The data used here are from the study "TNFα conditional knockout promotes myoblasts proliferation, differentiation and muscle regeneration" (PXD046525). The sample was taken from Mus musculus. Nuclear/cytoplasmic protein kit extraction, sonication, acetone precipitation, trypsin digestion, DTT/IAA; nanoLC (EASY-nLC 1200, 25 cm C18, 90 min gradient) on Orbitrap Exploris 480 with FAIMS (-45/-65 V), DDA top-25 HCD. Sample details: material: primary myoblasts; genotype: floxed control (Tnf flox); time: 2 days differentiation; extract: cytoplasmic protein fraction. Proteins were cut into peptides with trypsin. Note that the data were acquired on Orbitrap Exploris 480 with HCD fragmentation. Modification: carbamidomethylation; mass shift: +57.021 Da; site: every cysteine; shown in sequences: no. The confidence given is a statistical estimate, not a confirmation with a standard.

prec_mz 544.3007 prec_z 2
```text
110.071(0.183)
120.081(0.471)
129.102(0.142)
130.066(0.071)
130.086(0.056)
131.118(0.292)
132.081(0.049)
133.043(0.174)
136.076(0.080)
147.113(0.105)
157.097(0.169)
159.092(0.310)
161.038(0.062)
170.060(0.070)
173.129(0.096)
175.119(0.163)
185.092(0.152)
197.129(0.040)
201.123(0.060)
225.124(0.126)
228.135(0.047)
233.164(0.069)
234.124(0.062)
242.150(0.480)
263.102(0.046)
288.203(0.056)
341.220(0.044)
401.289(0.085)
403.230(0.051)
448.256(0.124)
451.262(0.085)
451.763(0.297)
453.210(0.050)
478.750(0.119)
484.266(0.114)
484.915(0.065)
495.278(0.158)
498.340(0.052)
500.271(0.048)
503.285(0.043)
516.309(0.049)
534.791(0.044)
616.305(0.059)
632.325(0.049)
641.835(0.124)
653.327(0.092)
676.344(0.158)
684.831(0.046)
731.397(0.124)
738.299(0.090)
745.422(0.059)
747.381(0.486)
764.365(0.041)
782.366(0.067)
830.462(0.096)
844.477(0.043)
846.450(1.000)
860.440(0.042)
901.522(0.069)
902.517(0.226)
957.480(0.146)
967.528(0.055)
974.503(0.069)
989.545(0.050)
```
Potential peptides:
* LQVACDLLR (confidence 0.99)
Formula: C46H82N14O14S
Precursor error: +1.2 ppm
Explained intensity: 38%
Bond coverage: 8 of 8
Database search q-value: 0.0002
From protein: Conserved oligomeric Golgi complex subunit 5 (Cog5, Q8C0L8)
Neutral mass: 1086.587 Da
Residues the ladder does not order: none
Ion assignments:
```text
110.071(0.183) "n/a"
120.081(0.471) "n/a"
129.102(0.142) "n/a"
130.066(0.071) "n/a"
130.086(0.056) "n/a"
131.118(0.292) "n/a"
132.081(0.049) "n/a"
133.043(0.174) "immonium C(cam)"
136.076(0.080) "n/a"
147.113(0.105) "n/a"
157.097(0.169) "n/a"
159.092(0.310) "n/a"
161.038(0.062) "n/a"
170.060(0.070) "n/a"
173.129(0.096) "n/a"
175.119(0.163) "y1"
185.092(0.152) "n/a"
197.129(0.040) "n/a"
201.123(0.060) "n/a"
225.124(0.126) "b2-NH3"
228.135(0.047) "n/a"
233.164(0.069) "n/a"
234.124(0.062) "n/a"
242.150(0.480) "b2"
263.102(0.046) "n/a"
288.203(0.056) "y2"
341.220(0.044) "b3"
401.289(0.085) "y3"
403.230(0.051) "n/a"
448.256(0.124) "n/a"
451.262(0.085) "n/a"
451.763(0.297) "n/a"
453.210(0.050) "n/a"
478.750(0.119) "y8-H2O^2"
484.266(0.114) "n/a"
484.915(0.065) "n/a"
495.278(0.158) "n/a"
498.340(0.052) "n/a"
500.271(0.048) "n/a"
503.285(0.043) "n/a"
516.309(0.049) "y4"
534.791(0.044) "n/a"
616.305(0.059) "n/a"
632.325(0.049) "n/a"
641.835(0.124) "n/a"
653.327(0.092) "n/a"
676.344(0.158) "y5"
684.831(0.046) "n/a"
731.397(0.124) "n/a"
738.299(0.090) "n/a"
745.422(0.059) "n/a"
747.381(0.486) "y6"
764.365(0.041) "n/a"
782.366(0.067) "n/a"
830.462(0.096) "n/a"
844.477(0.043) "n/a"
846.450(1.000) "y7"
860.440(0.042) "n/a"
901.522(0.069) "n/a"
902.517(0.226) "n/a"
957.480(0.146) "y8-NH3"
967.528(0.055) "n/a"
974.503(0.069) "y8"
989.545(0.050) "n/a"
```